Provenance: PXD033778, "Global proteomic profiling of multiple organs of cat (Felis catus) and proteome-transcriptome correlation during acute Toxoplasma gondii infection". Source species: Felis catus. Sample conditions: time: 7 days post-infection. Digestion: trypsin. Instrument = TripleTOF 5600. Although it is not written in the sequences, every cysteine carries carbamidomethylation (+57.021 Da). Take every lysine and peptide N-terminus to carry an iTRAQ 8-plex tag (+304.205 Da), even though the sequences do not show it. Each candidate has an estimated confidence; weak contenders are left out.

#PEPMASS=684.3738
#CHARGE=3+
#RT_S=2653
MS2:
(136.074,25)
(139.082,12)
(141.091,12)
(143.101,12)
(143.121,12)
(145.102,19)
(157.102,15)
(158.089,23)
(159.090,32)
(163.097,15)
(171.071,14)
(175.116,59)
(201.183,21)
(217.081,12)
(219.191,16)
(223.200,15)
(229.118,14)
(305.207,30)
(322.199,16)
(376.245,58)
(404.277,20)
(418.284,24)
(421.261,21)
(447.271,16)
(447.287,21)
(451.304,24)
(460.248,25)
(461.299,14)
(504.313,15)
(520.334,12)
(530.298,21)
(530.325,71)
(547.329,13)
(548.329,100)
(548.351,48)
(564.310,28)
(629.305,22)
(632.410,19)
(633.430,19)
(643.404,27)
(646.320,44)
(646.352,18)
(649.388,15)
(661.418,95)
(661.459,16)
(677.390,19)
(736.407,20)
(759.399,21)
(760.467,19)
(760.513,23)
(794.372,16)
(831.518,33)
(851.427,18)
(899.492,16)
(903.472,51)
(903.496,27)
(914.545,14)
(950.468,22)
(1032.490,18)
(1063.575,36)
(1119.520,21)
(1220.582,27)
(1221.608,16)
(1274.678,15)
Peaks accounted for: 175.116 [y1]; 460.248 [y4]; 646.320 [y5]; 759.399 [y6]; 903.472 [y8]; 1032.490 [y9]; 1119.520 [y10]; 1220.582 [y11]; 376.245 [b1]; 447.287 [b2]; 548.329 [b3]; 661.418 [b4]; 760.467 [b5]; 831.518 [b6]; 158.089 [y1-17]; 629.305 [y5-17]; 530.325 [b3-18]; 643.404 [b4-18]; 914.545 [b7-18]; 1274.678 [b11-18]; 520.334 [a3]; 217.081 [internal SE]; 229.118 [internal LD]; 159.090 [imm. W]
Likeliest peptide: AATIVATSEGSLWGLDR [very strong]
Modifications: only the fixed ones | Monoisotopic mass: 2050.1002 Da | Error: -0.3 ppm | Share of listed intensity explained: 52% | Protein: cAMP-dependent protein kinase type II-alpha regulatory subunit (PRKAR2A, A0ABI8AAM4) | Location: 215-231 | Organism: Felis catus | Neutral mass: 2050.100 Da | Order taken from the database: G10-S11, G14-D16